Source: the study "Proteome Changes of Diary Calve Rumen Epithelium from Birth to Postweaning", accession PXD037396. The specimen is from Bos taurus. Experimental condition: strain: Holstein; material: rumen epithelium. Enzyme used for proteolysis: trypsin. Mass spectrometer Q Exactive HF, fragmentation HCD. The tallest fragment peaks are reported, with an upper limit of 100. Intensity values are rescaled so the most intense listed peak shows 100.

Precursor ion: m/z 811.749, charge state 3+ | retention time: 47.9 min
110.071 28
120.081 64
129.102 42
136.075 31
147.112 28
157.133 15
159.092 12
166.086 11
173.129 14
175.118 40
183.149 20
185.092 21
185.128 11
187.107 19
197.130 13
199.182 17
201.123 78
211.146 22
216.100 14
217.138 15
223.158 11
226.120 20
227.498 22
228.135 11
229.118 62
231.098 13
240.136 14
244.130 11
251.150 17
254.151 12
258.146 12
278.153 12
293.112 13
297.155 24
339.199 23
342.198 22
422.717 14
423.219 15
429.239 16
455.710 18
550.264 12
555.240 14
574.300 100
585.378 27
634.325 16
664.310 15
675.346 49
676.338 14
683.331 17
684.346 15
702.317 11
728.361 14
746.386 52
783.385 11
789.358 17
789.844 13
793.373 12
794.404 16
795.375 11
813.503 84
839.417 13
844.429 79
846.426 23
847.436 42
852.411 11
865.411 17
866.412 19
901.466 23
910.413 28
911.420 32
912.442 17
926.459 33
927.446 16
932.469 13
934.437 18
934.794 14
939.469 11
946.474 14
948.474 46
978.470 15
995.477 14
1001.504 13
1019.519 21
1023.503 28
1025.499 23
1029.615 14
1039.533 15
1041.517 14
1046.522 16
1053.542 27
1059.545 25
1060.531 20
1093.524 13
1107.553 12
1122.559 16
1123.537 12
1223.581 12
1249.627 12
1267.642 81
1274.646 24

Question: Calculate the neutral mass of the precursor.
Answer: Neutral mass: 2432.225 Da; formula: (m/z − 1.00728) × 3.

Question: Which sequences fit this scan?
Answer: DLLSGVKPQDVDFATTATPAQMK (prob. 99%)

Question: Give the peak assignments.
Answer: 147.112 y1, 278.153 y2, 574.300 y5, 675.346 y6, 746.386 y7, 847.436 y8, 948.474 y9, 1019.519 y10, 1046.522 y20^2, 229.118 b2, 342.198 b3, 429.239 b4, 1053.542 b10, 1267.642 b12, 634.325 b12^2, 844.429 b16^2, 129.102 y1-H2O, 1001.504 y10-H2O, 852.411 y16-NH3^2, 1249.627 b12-H2O, 201.123 a2, 226.120 internal-SGV-H2O, 240.136 internal-LSG-H2O, 244.130 internal-SGV, 258.146 internal-LSG, 297.155 internal-PAQ, 555.240 internal-PQDVD, 120.081 Imm-F

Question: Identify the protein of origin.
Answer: CCA tRNA nucleotidyltransferase 1, mitochondrial (TRNT1, A0A3Q1MPE4), residues 85 to 107.